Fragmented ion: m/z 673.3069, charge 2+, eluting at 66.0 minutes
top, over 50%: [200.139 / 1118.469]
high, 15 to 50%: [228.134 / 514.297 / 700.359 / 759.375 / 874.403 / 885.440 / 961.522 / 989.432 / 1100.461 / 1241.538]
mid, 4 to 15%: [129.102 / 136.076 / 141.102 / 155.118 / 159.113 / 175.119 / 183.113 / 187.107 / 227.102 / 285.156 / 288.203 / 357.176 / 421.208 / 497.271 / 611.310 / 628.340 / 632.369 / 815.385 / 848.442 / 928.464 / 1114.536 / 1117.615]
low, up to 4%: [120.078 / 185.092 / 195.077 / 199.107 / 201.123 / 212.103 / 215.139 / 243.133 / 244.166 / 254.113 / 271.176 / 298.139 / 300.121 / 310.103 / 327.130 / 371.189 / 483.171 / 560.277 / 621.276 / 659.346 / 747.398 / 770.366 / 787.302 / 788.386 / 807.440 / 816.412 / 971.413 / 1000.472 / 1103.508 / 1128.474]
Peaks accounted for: 175.12: y(1), 199.11: int(PE-CO), 200.14: a(2), 212.10: int(NP), 215.14: int(IE-CO), 227.10: int(PE), 228.13: b(2), 243.13: int(IE), 271.18: y(2)-NH3, 288.20: y(2), 357.18: b(3), 371.19: y(6)-H2O^2, 497.27: y(4)-NH3, 514.30: y(4), 611.31: y(5)-NH3, 628.34: y(5), 759.38: y(6), 874.40: y(7), 971.41: y(8)-H2O, 989.43: y(8), 1100.46: y(9)-H2O, 1118.47: y(9)
Possible sequences: {"NIEDDMNPELR": "high"}
PTMs: none
Theoretical neutral mass: 1344.5980 Da
Backbone bonds with an ion: 8 of 10

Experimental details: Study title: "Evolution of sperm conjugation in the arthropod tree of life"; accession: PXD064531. Digested with trypsin. The experiment used Orbitrap Fusion Lumos as its mass spectrometer.